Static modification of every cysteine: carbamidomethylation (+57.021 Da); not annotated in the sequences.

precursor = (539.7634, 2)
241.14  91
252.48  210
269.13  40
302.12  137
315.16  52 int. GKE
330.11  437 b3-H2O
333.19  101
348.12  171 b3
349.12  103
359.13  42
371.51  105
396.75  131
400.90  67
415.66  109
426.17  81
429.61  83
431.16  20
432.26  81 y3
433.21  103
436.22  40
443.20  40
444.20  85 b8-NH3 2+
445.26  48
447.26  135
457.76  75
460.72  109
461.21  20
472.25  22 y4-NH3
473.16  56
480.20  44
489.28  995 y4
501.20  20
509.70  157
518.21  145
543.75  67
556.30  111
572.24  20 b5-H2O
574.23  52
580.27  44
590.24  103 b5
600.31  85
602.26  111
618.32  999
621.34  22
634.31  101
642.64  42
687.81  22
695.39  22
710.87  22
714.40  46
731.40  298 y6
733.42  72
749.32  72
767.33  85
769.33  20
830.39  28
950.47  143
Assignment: M[Oxidation]AEELGKER
ID confidence: 45%
Alternative assignments: M[Oxidation]AELEGKER, 40%
The peaks leave doubt about the order of one residue pair.

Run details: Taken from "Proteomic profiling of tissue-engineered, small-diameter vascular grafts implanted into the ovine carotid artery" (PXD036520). Organism(s): Ovis aries. enzyme=trypsin. The experiment used timsTOF Pro as its mass spectrometer.